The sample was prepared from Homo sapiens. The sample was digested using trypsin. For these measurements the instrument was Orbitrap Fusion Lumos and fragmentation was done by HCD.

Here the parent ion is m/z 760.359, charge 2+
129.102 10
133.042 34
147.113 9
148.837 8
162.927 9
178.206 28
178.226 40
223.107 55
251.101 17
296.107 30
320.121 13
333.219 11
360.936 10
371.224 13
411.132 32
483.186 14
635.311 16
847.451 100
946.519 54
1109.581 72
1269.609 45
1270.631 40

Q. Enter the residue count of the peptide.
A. Peptide length = 11 residues.

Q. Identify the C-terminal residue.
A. It is lysine (K).

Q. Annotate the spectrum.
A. 147.113 is y1 +K; 847.451 is y6; 946.519 is y7 +V; 1109.581 is y8 +Y; 1269.609 is y9 +C[+57.0215]; 635.311 is y9^2; 251.101 is b2 +SY; 411.132 is b3 +C[+57.0215]; 129.102 is y1-H2O; 371.224 is y3-H2O; 223.107 is a2; 133.042 is imm. C(cam)

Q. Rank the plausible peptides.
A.
#1 SYC[+57.0215]YVSK[+114.0429]EELK (confidence 99%)

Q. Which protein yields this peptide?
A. Isopentenyl-diphosphate Delta-isomerase 1 (IDI1, Q13907), residues 170 to 180.